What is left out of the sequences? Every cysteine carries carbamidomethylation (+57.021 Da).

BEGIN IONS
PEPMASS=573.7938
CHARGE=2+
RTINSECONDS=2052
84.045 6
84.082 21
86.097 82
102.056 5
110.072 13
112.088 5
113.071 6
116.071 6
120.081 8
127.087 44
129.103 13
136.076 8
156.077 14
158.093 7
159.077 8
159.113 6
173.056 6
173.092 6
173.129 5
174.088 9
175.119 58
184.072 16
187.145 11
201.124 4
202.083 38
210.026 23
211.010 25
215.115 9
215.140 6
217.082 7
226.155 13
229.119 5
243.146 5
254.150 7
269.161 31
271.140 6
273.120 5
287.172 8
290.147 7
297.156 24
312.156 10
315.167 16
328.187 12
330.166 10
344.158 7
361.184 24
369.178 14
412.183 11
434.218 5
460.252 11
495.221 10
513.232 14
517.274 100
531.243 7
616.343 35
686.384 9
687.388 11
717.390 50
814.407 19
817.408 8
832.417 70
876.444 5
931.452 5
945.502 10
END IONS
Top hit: [+43.0058]-GTLDTVGVADR
ID confidence: highly likely
Molecular formula: C46H79N15O19
Theoretical neutral mass: 1145.5677 Da
Precursor error: +4.7 ppm
Matched intensity: 65%
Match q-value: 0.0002
Source protein: Small ribosomal subunit protein uS12 (rpsL, A0A0S4KW97)
Organism: Candidatus Nitrospira
Precursor neutral mass: 1145.573 Da
Labelled peaks:
m/z 175.119: y1
m/z 290.147: y2
m/z 361.184: y3
m/z 460.252: y4
m/z 517.274: y5
m/z 616.343: y6
m/z 717.390: y7
m/z 832.417: y8
m/z 945.502: y9
m/z 202.083: b2
m/z 315.167: b3
m/z 531.243: b5
m/z 158.093: y1-NH3
m/z 273.120: y2-NH3
m/z 344.158: y3-NH3
m/z 814.407: y8-H2O
m/z 184.072: b2-H2O
m/z 297.156: b3-H2O
m/z 412.183: b4-H2O
m/z 513.232: b5-H2O
m/z 174.088: a2
m/z 287.172: a3
m/z 173.129: internal TV-CO
m/z 187.145: internal TL-CO
m/z 201.124: internal TV
m/z 215.140: internal TL
m/z 217.082: internal DT
m/z 229.119: internal LD
m/z 312.156: internal TLD-H2O
m/z 330.166: internal TLD
m/z 86.097: immonium L/I
m/z 112.088: immonium R-NH3

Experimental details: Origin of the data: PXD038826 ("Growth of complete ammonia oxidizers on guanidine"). Species: Candidatus Nitrospira inopinata. Proteins were proteolysed with trypsin. The fragmentation method was HCD, and the measurements were made on Q Exactive HF.